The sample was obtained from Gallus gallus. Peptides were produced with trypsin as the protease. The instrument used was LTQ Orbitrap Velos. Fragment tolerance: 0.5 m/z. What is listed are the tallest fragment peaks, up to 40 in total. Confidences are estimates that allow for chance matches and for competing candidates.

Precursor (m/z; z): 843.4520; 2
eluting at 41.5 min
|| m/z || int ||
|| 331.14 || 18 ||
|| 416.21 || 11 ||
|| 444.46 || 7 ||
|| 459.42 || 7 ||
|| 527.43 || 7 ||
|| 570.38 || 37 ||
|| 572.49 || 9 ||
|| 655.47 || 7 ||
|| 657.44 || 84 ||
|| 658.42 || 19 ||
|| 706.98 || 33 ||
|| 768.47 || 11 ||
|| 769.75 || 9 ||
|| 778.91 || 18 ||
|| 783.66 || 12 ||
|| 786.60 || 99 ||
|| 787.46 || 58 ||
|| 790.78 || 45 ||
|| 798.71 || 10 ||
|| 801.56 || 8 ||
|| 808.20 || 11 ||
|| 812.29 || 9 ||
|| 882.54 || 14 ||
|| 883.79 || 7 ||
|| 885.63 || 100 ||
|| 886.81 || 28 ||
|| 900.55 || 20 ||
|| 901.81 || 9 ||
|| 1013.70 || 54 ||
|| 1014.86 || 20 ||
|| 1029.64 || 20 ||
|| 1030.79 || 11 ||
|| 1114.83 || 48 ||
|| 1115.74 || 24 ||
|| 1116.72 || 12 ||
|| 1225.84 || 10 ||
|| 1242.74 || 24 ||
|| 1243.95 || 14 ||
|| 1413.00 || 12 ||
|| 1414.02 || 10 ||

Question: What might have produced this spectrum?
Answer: IC(cam)GLQTKVESPQGLR (99%)

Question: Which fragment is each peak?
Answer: 331.14: b3, 416.21: a4, 444.46: b4, 570.38: y5, 572.49: b5, 655.47: b6-H2O, 657.44: y6, 658.42: y6 isotope, 706.98: y13²⁺, 768.47: y7-H2O, 783.66: b7-H2O, 786.60: y7, 787.46: y7 isotope, 801.56: b7, 882.54: b8-H2O, 883.79: b8-NH3, 885.63: y8, 886.81: y8 isotope, 900.55: b8, 1013.70: y9, 1014.86: y9 isotope, 1029.64: b9, 1030.79: b9 isotope, 1114.83: y10, 1115.74: y10 isotope, 1225.84: y11-NH3, 1242.74: y11, 1413.00: y13, 1414.02: y13 isotope

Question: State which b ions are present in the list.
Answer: b3, b4, b5, b7, b8 and b9.

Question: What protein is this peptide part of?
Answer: Vitelline membrane outer layer protein 1 (VMO1, P41366), residues 155 to 169.

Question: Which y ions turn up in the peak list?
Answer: y5, y6, y7, y8, y9, y10, y11 and y13.